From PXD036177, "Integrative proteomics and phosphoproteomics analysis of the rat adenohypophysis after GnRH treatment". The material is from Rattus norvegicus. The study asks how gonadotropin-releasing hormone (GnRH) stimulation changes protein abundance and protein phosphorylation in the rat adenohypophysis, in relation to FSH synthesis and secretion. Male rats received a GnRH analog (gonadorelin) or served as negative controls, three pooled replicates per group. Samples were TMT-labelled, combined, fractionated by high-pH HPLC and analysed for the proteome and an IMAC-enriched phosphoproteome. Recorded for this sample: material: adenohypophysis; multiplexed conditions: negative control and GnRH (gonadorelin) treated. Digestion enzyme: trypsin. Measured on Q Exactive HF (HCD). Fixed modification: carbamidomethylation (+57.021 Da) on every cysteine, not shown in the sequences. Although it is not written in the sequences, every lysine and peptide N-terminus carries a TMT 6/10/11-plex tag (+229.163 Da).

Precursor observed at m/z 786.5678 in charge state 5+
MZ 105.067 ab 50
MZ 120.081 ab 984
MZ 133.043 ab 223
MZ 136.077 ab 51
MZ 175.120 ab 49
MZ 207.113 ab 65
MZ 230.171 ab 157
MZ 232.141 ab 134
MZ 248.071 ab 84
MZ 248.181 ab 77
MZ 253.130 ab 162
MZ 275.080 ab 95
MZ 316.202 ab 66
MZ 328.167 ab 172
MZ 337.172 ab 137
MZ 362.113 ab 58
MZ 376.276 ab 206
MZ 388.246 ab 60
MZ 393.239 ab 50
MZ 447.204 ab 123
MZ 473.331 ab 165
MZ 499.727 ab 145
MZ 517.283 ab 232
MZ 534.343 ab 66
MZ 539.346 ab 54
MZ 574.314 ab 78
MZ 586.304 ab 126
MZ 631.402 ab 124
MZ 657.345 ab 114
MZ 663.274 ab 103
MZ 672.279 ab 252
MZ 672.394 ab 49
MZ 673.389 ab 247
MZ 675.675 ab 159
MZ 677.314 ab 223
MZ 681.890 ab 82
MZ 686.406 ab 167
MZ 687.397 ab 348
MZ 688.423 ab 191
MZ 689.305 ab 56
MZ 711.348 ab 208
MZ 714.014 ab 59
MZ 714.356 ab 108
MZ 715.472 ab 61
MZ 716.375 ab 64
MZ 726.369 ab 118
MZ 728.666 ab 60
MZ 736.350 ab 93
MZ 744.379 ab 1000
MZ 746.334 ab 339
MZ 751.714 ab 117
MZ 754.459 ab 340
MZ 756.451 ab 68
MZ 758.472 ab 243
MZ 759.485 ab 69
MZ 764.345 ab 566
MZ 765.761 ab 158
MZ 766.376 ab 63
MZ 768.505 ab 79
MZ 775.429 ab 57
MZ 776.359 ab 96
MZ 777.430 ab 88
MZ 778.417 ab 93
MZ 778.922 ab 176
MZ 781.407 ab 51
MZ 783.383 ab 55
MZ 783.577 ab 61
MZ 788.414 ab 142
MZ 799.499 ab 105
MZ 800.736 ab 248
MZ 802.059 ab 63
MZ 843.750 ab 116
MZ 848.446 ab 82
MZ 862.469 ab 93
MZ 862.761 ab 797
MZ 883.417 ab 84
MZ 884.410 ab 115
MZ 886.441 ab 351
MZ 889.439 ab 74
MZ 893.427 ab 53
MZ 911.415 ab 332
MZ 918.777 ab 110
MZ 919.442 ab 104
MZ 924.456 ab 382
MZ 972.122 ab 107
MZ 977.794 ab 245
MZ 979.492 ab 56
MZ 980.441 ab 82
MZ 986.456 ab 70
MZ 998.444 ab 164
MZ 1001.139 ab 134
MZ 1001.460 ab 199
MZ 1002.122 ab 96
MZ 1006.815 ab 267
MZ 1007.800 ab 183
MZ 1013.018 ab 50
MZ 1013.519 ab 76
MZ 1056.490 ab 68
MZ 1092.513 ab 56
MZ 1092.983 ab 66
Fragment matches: {"y1": 175.120, "y2": 232.141, "y6": 689.305, "y10^2": 711.348, "y13^2": 1013.018, "y13^3": 675.675, "y14^3": 714.014, "y15^3": 751.714, "y16^3": 800.736, "y17^3": 843.750, "y18^3": 862.761, "y19^3": 886.441, "y20^3": 924.456, "y21^3": 977.794, "y22^3": 1006.815, "b3": 517.283, "b4": 677.314, "b5": 764.345, "b6": 911.415, "b7": 998.444, "y6-17": 672.279, "b5-18": 746.334, "b7-18": 980.441, "a5": 736.350, "a6": 883.417, "CS internal": 248.071, "CN internal": 275.080, "SCN internal": 362.113, "imm. F": 120.081, "imm. C(cam)": 133.043, "cleaved tag": 230.171, "y13^2 M+1": 1013.519}
Best match: GTECSFSCNAGEFLDMKDQSCKPCAEGR - confident, 99%
Mods: only the fixed ones; Chemical formula: C153[13C]12H261N42[15N]3O55S5; Matched intensity: 47%; Bonds covered: 17 of 27; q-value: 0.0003; Precursor neutral mass: 3927.803 Da